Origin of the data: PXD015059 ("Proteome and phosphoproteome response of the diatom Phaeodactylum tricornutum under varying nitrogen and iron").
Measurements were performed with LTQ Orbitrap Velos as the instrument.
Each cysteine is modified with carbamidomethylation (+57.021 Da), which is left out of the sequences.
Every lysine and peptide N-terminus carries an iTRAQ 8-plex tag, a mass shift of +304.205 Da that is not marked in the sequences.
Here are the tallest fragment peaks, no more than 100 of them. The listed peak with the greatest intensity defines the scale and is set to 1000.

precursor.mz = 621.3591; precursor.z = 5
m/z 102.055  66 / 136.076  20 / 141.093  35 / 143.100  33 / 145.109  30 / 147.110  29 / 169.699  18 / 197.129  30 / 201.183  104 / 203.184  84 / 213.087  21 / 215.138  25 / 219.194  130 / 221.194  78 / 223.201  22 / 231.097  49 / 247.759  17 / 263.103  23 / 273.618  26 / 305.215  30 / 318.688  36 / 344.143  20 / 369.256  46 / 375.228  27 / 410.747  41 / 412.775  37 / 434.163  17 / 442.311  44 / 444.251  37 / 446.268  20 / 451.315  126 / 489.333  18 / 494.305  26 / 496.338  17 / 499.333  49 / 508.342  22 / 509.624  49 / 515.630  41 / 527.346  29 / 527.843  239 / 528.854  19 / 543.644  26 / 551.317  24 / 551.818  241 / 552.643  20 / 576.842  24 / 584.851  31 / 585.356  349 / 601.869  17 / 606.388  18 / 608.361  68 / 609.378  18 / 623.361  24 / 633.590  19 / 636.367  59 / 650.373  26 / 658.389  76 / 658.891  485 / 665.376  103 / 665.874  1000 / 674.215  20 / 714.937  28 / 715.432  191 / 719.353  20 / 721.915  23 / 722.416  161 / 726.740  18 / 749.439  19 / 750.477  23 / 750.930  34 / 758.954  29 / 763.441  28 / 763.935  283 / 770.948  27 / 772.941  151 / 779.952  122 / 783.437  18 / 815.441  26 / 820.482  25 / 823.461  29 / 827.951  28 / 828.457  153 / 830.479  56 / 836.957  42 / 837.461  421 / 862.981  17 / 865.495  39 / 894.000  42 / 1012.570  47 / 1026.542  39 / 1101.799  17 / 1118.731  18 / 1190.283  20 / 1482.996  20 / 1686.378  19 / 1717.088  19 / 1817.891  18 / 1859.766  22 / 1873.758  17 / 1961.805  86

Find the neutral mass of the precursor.
Subtract 1.00728 from the m/z and multiply the result by 5: 3101.759 Da.

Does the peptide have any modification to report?
None to report.

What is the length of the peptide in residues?
16 residues.

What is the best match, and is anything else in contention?
KSYDLDITEIFDGNKK (confidence 99%)

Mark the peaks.
imm E (102.055) | imm Y (136.076) | IT-H2O internal (197.129) | TE-H2O internal (213.087) | IT internal (215.138) | TE internal (231.097) | FD internal (263.103) | cleaved tag (305.215) | DLD internal (344.143) | b1 2+ (369.256) | b2 2+ (412.775) | FDGN internal (434.163) | y2 2+ (442.311) | y1 (451.315) | b3 2+ (494.305) | y3 2+ (499.333) | y4 2+ (527.843) | b4 2+ (551.818) | y5-NH3 2+ (576.842) | y5 2+ (585.356) | b5 2+ (608.361) | y6-NH3 2+ (650.373) | y6 2+ (658.891) | b6 2+ (665.874) | y7 2+ (715.432) | b7 2+ (722.416) | b8-H2O 2+ (763.935) | y8-H2O 2+ (770.948) | b8 2+ (772.941) | y8 2+ (779.952) | b9-H2O 2+ (828.457) | y9 2+ (830.479) | b9 2+ (837.461) | b10 2+ (894.000)

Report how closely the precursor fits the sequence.
The m/z calculates to 621.3609, so the error is -3.0 ppm.

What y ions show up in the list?
y1, y2, y3, y4, y5, y6, y7, y8 and y9.